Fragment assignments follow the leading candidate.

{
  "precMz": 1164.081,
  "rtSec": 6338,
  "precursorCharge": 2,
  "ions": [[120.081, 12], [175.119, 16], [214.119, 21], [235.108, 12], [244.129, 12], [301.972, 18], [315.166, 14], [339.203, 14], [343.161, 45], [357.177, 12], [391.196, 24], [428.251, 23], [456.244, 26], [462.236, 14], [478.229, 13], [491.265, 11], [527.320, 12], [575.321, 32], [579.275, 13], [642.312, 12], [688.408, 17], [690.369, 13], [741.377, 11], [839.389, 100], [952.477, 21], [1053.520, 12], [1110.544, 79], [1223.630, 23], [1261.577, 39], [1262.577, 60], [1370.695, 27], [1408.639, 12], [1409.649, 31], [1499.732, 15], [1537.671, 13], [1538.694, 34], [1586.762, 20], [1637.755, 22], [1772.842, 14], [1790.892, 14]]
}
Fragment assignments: 175.119 is y1 +R, 391.196 is y3 +TD, 478.229 is y4 +S, 579.275 is y5 +T, 839.389 is y7 +PY, 952.477 is y8 +L, 1053.520 is y9 +T, 1110.544 is y10 +G, 1223.630 is y11 +I, 1370.695 is y12 +F, 1499.732 is y13 +E, 1586.762 is y14 +S, 1772.842 is y16 +DA, 214.119 is b2 +VN, 343.161 is b3 +E, 456.244 is b4 +I, 741.377 is b7 +VDA, 315.166 is a3, 428.251 is a4, 357.177 is internal-NEI, 120.081 is F immonium
Call: VNEIVDASEFIGTLPYTSTDR
Probability: 0.90
Other possibilities: none in contention
PTMs: none; Explained intensity: 58%; Backbone bonds with an ion: 16 of 20; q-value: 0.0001; Neutral mass: 2326.147 Da; Stretches of unproven order: V1-N2, D6-A7, P15-Y16, T19-D20
Probably mixed in: IFSGVALVEFPTEEDAQNVMK [z=2] - 491.265 is y4, 575.321 is b6, 688.408 is b7, 1261.577 is y11, 1408.639 is y12

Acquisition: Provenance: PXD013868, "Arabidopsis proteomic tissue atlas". The biological source of the sample is Arabidopsis thaliana. Sample conditions: strain: Columbia-0; genotype: wild type. Protease used: trypsin. The measurements used Q Exactive HF as the mass spectrometer and HCD for fragmentation.